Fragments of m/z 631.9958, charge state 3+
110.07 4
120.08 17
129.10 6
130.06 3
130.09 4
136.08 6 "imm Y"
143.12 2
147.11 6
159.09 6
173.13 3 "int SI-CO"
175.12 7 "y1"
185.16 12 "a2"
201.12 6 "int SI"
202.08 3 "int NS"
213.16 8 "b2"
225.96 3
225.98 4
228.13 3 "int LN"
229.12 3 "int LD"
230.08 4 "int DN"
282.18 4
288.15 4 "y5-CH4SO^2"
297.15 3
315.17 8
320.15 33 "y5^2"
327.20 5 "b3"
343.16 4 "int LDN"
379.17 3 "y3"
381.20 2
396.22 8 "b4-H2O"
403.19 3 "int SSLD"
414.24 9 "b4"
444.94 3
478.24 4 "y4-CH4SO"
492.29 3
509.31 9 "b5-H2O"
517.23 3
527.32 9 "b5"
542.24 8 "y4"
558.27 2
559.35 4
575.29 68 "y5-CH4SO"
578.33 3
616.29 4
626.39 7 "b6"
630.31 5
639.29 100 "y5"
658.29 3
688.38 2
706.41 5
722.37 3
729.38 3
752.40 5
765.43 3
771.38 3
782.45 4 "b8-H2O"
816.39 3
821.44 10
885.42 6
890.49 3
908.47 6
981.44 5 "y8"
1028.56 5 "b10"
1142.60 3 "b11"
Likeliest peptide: VLNSIVSSLDNIPYGM[Oxidation]R [0.99]
Elemental formula: C82H136N22O27S | Monoisotopic mass: 1892.9666 Da | Precursor mass error: -0.5 ppm | Bond coverage: 12 of 16 | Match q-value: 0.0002

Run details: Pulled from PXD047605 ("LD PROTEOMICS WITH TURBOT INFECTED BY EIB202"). The origin of the sample is Scophthalmus maximus. Recorded for this sample: material: liver lipid droplets; time: 48 hours post-injection; treatment: PBS injection (control). The protein sample was treated with trypsin for digestion. Acquisition: HCD on Q Exactive HF.